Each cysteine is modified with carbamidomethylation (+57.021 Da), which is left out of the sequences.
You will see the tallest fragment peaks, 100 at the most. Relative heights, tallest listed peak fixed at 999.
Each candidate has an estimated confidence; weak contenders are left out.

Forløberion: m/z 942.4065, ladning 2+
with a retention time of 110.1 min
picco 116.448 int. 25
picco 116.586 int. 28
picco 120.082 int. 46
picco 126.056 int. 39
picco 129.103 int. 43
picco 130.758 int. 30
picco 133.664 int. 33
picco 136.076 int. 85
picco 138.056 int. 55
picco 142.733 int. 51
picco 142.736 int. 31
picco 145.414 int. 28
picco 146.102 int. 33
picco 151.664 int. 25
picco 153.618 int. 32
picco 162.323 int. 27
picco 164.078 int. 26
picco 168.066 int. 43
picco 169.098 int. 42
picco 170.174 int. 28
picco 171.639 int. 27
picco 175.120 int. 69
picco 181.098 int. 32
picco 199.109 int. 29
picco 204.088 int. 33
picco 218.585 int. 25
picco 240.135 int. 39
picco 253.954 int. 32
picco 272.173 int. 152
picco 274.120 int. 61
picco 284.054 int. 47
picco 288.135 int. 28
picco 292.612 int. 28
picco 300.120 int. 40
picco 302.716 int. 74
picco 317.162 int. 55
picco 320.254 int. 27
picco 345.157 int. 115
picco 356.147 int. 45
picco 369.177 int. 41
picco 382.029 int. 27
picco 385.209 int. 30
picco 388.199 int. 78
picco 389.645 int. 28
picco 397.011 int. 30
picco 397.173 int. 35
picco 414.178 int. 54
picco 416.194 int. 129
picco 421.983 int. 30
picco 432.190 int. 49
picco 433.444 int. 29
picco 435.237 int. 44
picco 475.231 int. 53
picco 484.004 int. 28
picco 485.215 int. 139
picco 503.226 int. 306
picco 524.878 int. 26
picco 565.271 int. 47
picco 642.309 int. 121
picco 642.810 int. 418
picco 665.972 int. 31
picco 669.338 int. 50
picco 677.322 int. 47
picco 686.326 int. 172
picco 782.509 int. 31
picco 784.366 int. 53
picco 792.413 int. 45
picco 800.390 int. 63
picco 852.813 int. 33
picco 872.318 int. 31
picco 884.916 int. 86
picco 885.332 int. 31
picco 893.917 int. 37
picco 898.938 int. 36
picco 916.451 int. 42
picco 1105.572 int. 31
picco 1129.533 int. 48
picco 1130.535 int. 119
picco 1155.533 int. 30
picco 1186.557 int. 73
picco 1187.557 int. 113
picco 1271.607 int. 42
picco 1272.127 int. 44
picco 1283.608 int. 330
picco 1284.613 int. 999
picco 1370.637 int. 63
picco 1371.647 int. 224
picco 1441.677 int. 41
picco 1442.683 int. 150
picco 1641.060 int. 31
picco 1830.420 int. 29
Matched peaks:
- 175.120: y1
- 272.173: y2
- 435.237: y3
- 669.338: y5
- 784.366: y6
- 1129.533: y9
- 565.271: y9++
- 1186.557: y10
- 1283.608: y11
- 642.309: y11++
- 1370.637: y12
- 1441.677: y13
- 274.120: b3-H3PO4
- 345.157: b4-H3PO4
- 416.194: b5-H3PO4
- 503.226: b6-H3PO4
- 120.082: immonium F
- 136.076: immonium Y
Peptide candidates:
1) GS(ph)FAASPGPTFDAYYPR | 99%
Chemical formula: C84H115N20O28P
Calculated monoisotopic mass: 1882.7927 Da
Precursor mass error: +3.0 ppm
Matched intensity: 28%
Bonds covered: 10 of 16
From protein: Apical junction component 1 homolog (AJM1, C9J069)
Location: 292-308
Protein's organism: Homo sapiens
Precursor neutral mass: 1882.798 Da

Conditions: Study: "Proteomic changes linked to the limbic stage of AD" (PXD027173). Sample organism: Homo sapiens. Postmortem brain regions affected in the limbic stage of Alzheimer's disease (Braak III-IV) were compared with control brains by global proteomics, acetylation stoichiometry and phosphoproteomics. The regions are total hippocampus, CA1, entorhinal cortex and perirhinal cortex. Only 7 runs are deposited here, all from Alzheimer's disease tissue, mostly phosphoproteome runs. Proteins were digested with trypsin. Fragmentation: HCD; instrument: Q Exactive HF.